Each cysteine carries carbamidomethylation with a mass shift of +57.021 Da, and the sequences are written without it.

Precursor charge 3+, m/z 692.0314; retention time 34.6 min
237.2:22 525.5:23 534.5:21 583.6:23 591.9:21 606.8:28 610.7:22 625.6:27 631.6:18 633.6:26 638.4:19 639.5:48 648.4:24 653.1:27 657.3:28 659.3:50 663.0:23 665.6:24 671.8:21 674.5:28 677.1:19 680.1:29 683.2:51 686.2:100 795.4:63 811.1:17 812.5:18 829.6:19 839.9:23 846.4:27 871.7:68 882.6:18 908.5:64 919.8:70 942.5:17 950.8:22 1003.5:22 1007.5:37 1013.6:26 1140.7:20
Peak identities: b2 237.2; b10-H2O(2+) 525.5; b10(2+) 534.5; b12-H2O(2+) 631.6; y18(3+) 659.3; prec-H2O(3+) 686.2; y7 795.4; b8 882.6; y8 908.5; y17(2+) 919.8; b18(2+) 950.8; y9 1007.5
Shortlist:
1. VHTTKTVDGKVISETSESR (prob. 0.90)
Modifications: none
Mass error: +1.0 ppm
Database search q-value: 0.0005
From protein: Keratin, type I cytoskeletal 18 (KRT18, A0A6J0SL64)
Protein positions: 415-433
Organism: Pogona vitticeps
Precursor neutral mass: 2073.072 Da

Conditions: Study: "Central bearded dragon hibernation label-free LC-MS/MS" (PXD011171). The sample was obtained from Pogona vitticeps. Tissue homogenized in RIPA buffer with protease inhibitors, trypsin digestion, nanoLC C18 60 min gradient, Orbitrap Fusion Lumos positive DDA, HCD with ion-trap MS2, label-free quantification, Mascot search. Proteins were cut into peptides with trypsin. These spectra were measured on Orbitrap Fusion Lumos. Fragments were measured at unit resolution, so match them within 0.5 m/z.